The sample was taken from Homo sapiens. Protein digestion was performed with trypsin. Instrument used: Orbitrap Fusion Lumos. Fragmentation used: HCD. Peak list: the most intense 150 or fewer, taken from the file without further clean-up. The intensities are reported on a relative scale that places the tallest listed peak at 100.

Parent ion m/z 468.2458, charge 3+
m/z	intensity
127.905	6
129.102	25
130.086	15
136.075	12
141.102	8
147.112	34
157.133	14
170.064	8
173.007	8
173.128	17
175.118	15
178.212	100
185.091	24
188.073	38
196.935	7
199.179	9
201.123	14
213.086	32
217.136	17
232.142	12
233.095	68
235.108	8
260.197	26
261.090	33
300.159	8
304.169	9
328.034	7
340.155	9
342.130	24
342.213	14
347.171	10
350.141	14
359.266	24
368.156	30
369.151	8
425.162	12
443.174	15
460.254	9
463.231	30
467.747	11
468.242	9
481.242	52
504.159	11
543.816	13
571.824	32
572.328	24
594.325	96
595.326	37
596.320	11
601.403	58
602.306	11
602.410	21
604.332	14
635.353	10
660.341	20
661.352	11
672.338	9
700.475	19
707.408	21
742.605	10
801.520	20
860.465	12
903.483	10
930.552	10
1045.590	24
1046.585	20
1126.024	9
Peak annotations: 233.095 -> a2, 601.403 -> y4, 147.112 -> y1, 261.090 -> b2, 571.824 -> y9²⁺, 260.197 -> y2, 129.102 -> y1-H2O, 1045.590 -> y8, 572.328 -> y9²⁺+i, 359.266 -> y3, 342.130 -> internal EPD, 602.410 -> y4+i, 801.520 -> y6, 1046.585 -> y8+i, 700.475 -> y5, 130.086 -> y1-NH3, 930.552 -> y7
Peptide matches:
1) MEPDETVK(gg)VLK: 0.99
Modified residues: a diglycine remnant of ubiquitin on K8
Elemental formula: C60H103N15O21S
Monoisotopic mass: 1401.7174 Da
Intensity explained: 34%
Backbone bonds with an ion: 9 of 10
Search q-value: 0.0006
Protein: UV excision repair protein RAD23 homolog A (RAD23A, P54725)
Residues: 19-29
Taxon: Homo sapiens